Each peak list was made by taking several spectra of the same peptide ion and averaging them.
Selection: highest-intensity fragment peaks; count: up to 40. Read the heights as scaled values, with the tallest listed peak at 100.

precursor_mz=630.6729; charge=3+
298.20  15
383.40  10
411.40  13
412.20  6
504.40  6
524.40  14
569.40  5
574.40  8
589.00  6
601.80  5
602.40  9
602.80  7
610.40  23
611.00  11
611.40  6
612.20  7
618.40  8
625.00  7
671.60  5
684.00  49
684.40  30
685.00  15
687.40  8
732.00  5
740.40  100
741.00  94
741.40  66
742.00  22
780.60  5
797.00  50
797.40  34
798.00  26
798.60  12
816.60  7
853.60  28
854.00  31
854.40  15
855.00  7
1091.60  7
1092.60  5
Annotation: [(574.40, "y5"), (687.40, "y6"), (1091.60, "y9"), (610.40, "y10^2"), (684.00, "y11^2"), (740.40, "y12^2"), (797.00, "y13^2"), (853.60, "y14^2"), (569.40, "y14^3"), (298.20, "b3"), (411.40, "b4"), (524.40, "b5"), (671.60, "b6"), (602.40, "b10^2"), (780.60, "b13^2"), (383.40, "a4"), (1092.60, "y9 iso1")]
Match: SPLIIFKDC[+57.0215]ELENAIK
Confidence in the match: 99%
Mods: carbamidomethylation on C9
Chemical formula: C85H140N20O26S
Calculated monoisotopic mass: 1888.9968 Da
Explained intensity: 45%
Backbone bonds with an ion: 9 of 15
From protein: 4-trimethylaminobutyraldehyde dehydrogenase A (aldh9a1a, Q7ZVB2)
Location: 273-288
Stretches of unproven order: S1-P2, D8-E10, E12-N13, A14-K16

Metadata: Biological source: Danio rerio. Fragmented by CID. The fragment scans are low resolution (about ±0.5 m/z).